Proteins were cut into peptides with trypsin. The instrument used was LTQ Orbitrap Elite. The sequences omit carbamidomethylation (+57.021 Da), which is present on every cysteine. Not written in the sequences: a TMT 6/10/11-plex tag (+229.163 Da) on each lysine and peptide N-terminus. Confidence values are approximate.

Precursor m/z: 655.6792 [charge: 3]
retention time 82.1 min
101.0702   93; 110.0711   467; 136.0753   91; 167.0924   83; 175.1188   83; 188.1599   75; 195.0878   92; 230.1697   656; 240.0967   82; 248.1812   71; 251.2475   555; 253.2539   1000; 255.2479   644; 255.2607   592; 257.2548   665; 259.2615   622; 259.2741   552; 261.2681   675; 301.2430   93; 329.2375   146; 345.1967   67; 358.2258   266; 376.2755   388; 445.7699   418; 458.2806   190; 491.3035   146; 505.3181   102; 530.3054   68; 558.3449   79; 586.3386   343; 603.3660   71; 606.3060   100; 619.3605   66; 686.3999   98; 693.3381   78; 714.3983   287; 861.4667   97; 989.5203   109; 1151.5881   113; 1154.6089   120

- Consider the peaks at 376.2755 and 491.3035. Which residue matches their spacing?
  Gap 115.0280: aspartate (D), residue mass 115.0269.

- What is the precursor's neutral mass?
  1964.016 Da [(m/z − 1.00728) × 3].

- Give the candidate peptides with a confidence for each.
  1. VEQQFQQGHYDK (firm)

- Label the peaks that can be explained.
  101.0702: imm(Q), 110.0711: imm(H), 136.0753: imm(Y), 230.1697: cleaved tag, 301.2430: a1+, 329.2375: b1+, 376.2755: y1+, 458.2806: b2+, 491.3035: y2+, 558.3449: a3+, 586.3386: b3+, 686.3999: a4+, 714.3983: b4+, 861.4667: b5+, 989.5203: b6+

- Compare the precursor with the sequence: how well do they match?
  Calculated m/z 655.6792 implies an error of 0.0 ppm.

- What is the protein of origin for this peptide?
  acetyl-CoA carboxylase (MGAL_10B023808, A0A8B6GI21), residues 965 to 976.

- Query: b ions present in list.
  b1, b2, b3, b4, b5 and b6.

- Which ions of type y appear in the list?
  y1 and y2.